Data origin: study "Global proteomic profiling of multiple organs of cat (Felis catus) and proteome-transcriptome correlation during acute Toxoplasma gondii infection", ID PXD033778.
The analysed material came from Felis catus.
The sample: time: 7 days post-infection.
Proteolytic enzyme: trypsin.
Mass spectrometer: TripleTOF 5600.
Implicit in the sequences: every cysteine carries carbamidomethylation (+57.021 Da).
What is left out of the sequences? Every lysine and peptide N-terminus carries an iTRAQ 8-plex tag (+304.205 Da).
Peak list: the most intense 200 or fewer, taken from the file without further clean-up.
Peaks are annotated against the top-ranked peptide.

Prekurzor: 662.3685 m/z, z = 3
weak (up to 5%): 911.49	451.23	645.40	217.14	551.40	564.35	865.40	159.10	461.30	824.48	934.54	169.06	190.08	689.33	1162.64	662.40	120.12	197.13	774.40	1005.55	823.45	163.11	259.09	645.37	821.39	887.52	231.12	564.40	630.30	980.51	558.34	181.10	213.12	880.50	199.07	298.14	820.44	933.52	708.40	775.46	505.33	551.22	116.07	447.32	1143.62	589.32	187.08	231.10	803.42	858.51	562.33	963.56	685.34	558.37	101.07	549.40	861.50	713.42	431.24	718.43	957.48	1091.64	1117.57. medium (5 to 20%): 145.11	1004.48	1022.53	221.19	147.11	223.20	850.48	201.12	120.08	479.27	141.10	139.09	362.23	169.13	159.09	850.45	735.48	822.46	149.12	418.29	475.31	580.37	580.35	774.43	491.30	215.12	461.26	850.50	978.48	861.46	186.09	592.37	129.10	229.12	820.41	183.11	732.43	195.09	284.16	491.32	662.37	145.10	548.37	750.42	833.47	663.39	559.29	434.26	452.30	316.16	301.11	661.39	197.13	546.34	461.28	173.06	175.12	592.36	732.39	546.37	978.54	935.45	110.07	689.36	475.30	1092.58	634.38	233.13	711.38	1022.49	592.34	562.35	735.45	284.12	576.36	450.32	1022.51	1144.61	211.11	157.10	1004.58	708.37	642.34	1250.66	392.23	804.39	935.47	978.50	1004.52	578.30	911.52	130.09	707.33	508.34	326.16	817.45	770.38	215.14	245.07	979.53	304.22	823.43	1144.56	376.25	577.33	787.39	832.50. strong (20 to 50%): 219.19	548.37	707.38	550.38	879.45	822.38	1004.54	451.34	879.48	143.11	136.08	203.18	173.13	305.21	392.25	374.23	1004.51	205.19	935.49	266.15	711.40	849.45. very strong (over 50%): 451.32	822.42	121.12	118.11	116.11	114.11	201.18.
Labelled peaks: 451.32 [y(1)]; 822.42 [b(5)]; 121.12 [tag reporter]; 118.11 [tag reporter]; 116.11 [tag reporter]; 114.11 [tag reporter]; 707.38 [b(4)]; 550.38 [y(2)]; 305.21 [intact tag]; 392.25 [b(1)]; 1004.51 [b(7)-H2O]; 935.49 [b(6)]; 1022.53 [b(7)]; 479.27 [b(2)]; 735.48 [y(4)]; 461.26 [b(2)-H2O]; 850.50 [y(5)]; 662.37 [precursor(3+)]; 833.47 [y(5)-NH3]; 301.11 [int DGQ]; 592.36 [b(3)]; 1250.66 [b(9)]; 804.39 [b(5)-H2O]; 120.12 [tag reporter]; 963.56 [y(6)]; 101.07 [Q immonium]; 718.43 [y(4)-NH3]
Candidate peptides: {"SSLDDLSIDGQVK": "firm, 99%"}
Chemical formula: C71[13C]14H145N21[15N]2O30; Intensity explained: 33%; From protein: acylglycerol lipase (ABHD6, A0ABI7YKS2); Species: Felis catus